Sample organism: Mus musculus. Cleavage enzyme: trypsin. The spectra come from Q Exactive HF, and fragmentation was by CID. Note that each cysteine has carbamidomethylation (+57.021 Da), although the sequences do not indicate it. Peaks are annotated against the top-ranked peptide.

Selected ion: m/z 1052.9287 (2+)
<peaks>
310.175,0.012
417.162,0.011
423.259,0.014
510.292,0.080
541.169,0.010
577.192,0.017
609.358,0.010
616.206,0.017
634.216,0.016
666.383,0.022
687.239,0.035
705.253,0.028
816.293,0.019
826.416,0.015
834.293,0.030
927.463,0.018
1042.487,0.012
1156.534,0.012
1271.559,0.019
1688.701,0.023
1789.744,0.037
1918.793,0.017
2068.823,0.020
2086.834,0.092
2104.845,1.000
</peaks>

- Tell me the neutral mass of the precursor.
  2103.843 Da, found by subtracting 1.00728 from the m/z and multiplying the difference by 2.

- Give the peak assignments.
  310.175 y2 +YK; 423.259 y3 +L; 510.292 y4 +S; 609.358 y5 +V; 666.383 y6 +G; 826.416 y7 +C; 927.463 y8 +T; 1042.487 y9 +D; 1156.534 y10 +N; 1271.559 y11 +D; 1688.701 y15; 1789.744 y16 +T; 1918.793 y17 +E; 417.162 b4; 577.192 b5 +C; 634.216 b6 +G; 705.253 b7 +A; 834.293 b8 +E; 616.206 b6-H2O; 687.239 b7-H2O; 816.293 b8-H2O; 2104.845 parent

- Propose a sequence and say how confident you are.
  EGETCGAEDNDTCGVSLYK
Confidence: 99%

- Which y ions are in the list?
  y2, y3, y4, y5, y6, y7, y8, y9, y10, y11, y15, y16 and y17.